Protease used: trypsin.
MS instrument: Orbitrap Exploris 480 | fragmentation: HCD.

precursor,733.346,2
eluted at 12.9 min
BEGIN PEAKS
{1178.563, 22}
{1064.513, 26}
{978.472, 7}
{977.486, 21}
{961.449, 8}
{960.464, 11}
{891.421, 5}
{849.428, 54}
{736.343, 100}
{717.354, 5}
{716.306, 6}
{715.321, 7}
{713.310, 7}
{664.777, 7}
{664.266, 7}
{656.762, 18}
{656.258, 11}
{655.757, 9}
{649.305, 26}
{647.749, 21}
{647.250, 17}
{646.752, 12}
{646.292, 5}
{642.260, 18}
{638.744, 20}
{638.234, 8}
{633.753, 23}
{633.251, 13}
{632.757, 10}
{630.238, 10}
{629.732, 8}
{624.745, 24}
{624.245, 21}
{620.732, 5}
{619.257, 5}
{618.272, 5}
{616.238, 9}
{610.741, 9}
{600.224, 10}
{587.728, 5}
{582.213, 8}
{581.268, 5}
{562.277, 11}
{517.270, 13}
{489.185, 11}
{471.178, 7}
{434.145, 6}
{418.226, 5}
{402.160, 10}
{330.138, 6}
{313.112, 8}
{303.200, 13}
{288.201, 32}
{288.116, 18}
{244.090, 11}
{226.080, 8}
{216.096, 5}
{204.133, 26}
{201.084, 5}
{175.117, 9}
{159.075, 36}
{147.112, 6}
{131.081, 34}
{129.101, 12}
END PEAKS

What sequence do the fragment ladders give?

The 2+ precursor ion, m/z 733.346, has neutral mass 1464.677 Da.

Stepping through the y ions from the C-terminus, beginning from water plus a proton (19.018):
y1 147.112: +128.094 = K
y2 204.133: +57.021 = G
y3 303.200: +99.067 = V
y4 418.226: +115.026 = D
y6 562.277: +144.051 = maybe G + S; order not shown
y7 649.305: +87.028 = S
y8 736.343: +87.038 = S
y9 849.428: +113.085 = L/I
y10 977.486: +128.058 = Q
y11 1064.513: +87.027 = S
y12 1178.563: +114.050 = N
From the last y ion up to MH+: 287.12 = maybe M + R, or T + W; order not shown

Series: b; read from: N-terminus; start: a proton (1.007):
b2 159.075: +158.068 = maybe A + S, or G + T; order not shown
b3 288.116: +129.041 = E
b4 402.160: +114.044 = N
b5 489.185: +87.025 = S

Together the steps give (158.068 Da)ENSQLSS(144.051 Da)DVGK, with each open stretch written as its mass. L = Leu or Ile.

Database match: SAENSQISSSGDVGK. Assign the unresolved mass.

158.068 Da is SA, whose residues add up to 158.069.
144.051 Da is SG, whose residues add up to 144.053.
Peptide mass: 1464.669 Da (calculated).

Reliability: 0.90
Annotated peaks: 147.11 (y1); 204.13 (y2); 303.20 (y3); 418.23 (y4); 562.28 (y6); 649.31 (y7); 736.34 (y8); 849.43 (y9); 977.49 (y10); 1064.51 (y11); 1178.56 (y12); 159.08 (b2); 288.12 (b3); 402.16 (b4); 489.19 (b5); 129.10 (y1-H2O); 960.46 (y10-NH3); 581.27 (y12-NH3++); 471.18 (b5-H2O); 600.22 (b6-NH3); 713.31 (b7-NH3); 131.08 (a2); 201.08 (int. AE); 216.10 (int. SQ); 226.08 (int. EN-H2O); 244.09 (int. EN); 330.14 (int. NSQ)